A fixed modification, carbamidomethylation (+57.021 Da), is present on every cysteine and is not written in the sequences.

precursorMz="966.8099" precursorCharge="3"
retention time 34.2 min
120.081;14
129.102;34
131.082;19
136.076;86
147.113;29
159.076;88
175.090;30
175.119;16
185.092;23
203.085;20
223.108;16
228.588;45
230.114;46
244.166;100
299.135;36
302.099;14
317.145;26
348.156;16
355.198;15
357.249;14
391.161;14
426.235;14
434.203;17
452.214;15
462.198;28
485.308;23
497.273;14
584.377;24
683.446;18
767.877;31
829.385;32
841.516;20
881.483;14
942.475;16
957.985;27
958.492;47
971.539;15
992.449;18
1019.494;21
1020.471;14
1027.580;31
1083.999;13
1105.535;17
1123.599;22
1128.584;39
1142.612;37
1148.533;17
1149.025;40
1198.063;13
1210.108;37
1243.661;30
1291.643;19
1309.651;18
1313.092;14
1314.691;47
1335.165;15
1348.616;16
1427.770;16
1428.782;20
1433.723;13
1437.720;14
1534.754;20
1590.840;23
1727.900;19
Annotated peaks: 244.166 -> y2 | 159.076 -> b2 | 136.076 -> imm. Y | 1314.691 -> y13 | 230.114 -> b3 | 1149.025 -> b22-H2O++ | 1128.584 -> y21++ | 1210.108 -> y22++ | 1142.612 -> y11 | 299.135 -> b4-H2O | 129.102 -> y1-H2O | 1027.580 -> y10 | 1243.661 -> y12 | 147.113 -> y1 | 462.198 -> b5-H2O | 317.145 -> b4 | 584.377 -> y5 | 1590.840 -> y15 | 485.308 -> y4 | 1428.782 -> y14 isotope | 841.516 -> y8 | 131.082 -> a2 | 1727.900 -> y16 | 1291.643 -> y23++ | 683.446 -> y6 | 1427.770 -> y14 | 1335.165 -> y24++ | 302.099 -> internal-N(+0.98)GE | 357.249 -> y3
Assignment: TGASYYGEQTLHYIATN(+0.98)GESAVVQLPK
P(correct): 0.98
Mods: deamidation on N17
Elemental formula: C129H196N32O44
Monoisotopic mass: 2897.4083 Da
Error: -0.2 ppm
Intensity explained: 59%
Cleavages seen: 19 of 26
From protein: Eukaryotic translation initiation factor 2A (EIF2A, Q9BY44)
Protein positions: 246-272
Protein's organism: Homo sapiens
Neutral mass: 2897.408 Da
Order not fixed by the main ion series: T1-G2, G7-L11, G18-E19, S20-A21

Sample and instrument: Biological source: Homo sapiens. Recorded for this sample: material: stress granule immunoprecipitate; genotype: FUS P525L; treatment: anti-GFP pull-down (GFP-G3BP1); stress: sodium arsenite 0.5 mM. The proteins were cleaved with trypsin. Instrument and fragmentation method: Orbitrap Exploris 480, HCD.